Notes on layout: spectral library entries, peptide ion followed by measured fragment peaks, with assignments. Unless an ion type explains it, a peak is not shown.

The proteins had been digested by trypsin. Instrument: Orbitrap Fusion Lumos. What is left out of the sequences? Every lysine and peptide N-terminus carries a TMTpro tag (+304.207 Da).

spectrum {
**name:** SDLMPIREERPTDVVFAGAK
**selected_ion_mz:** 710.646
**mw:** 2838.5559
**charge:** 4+
mz 305.213 abund 150 = tag ion
mz 314.134 abund 70 = int(PTD)
mz 451.318 abund 715 = y1
mz 507.271 abund 830 = b2
mz 522.355 abund 639 = y2
mz 559.319 abund 104 = b7(2+)
mz 579.377 abund 707 = y3
mz 615.652 abund 999 = b13(3+)
mz 620.355 abund 280 = b3
mz 650.414 abund 473 = y4
mz 778.435 abund 494 = y18(3+)
mz 778.768 abund 853 = y18(3+) 13C
mz 797.489 abund 315 = y5
mz 914.460 abund 561 = b13-NH3(2+)
mz 922.972 abund 222 = b13(2+)
mz 923.475 abund 327 = b13(2+) 13C
mz 963.995 abund 231 = b14-NH3(2+)
mz 995.618 abund 316 = y7
mz 1013.528 abund 202 = b15-NH3(2+)
mz 1308.737 abund 54 = y10
}
Match confidence: 0.99